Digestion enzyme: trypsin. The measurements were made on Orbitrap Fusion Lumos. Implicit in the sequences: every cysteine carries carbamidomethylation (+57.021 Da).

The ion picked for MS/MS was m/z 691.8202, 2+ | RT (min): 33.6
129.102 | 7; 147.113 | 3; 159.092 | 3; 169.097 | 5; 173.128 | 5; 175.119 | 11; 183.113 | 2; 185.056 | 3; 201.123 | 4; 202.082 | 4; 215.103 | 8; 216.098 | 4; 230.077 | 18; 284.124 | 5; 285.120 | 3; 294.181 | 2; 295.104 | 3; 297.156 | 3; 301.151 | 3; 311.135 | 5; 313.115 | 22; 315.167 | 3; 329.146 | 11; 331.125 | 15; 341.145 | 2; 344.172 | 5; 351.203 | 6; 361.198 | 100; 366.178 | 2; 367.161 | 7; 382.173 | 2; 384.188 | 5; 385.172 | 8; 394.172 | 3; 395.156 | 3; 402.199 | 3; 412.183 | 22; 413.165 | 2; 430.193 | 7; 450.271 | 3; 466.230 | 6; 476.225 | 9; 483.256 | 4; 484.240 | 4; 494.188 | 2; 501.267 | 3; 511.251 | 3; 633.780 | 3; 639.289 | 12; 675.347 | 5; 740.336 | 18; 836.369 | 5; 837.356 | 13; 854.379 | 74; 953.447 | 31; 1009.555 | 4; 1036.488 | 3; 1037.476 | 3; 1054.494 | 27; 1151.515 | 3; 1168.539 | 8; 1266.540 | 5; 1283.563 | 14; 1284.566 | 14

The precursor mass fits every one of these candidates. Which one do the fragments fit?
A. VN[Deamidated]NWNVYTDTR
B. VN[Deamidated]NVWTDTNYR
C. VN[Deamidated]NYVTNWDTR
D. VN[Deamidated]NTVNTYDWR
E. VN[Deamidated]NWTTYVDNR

D, which is VN[Deamidated]NTVNTYDWR.

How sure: very strong, 99%
Interpreted peaks:
  159.092 immonium W
  173.128 int(TV-CO)
  175.119 y1
  183.113 int(TV-H2O)
  201.123 int(TV)
  202.082 int(N[Deamidated]N-CO)
  215.103 b2
  216.098 int(NT)
  230.077 int(N[Deamidated]N)
  297.156 int(NTV-H2O)
  301.151 a3
  311.135 b3-H2O
  313.115 int(N[Deamidated]NT-H2O)
  315.167 int(NTV)
  329.146 b3
  331.125 int(N[Deamidated]NT)
  344.172 y2-NH3
  361.198 y2
  402.199 a4
  412.183 b4-H2O
  413.165 b4-NH3
  430.193 b4
  476.225 y3
  494.188 int(NTYD)
  511.251 b5-H2O
  639.289 y4
  740.336 y5
  836.369 y6-H2O
  837.356 y6-NH3
  854.379 y6
  953.447 y7
  1036.488 y8-H2O
  1037.476 y8-NH3
  1054.494 y8
  1151.515 y9-NH3
  1168.539 y9
  1266.540 y10-NH3
  1283.563 y10
  1284.566 y10 M+1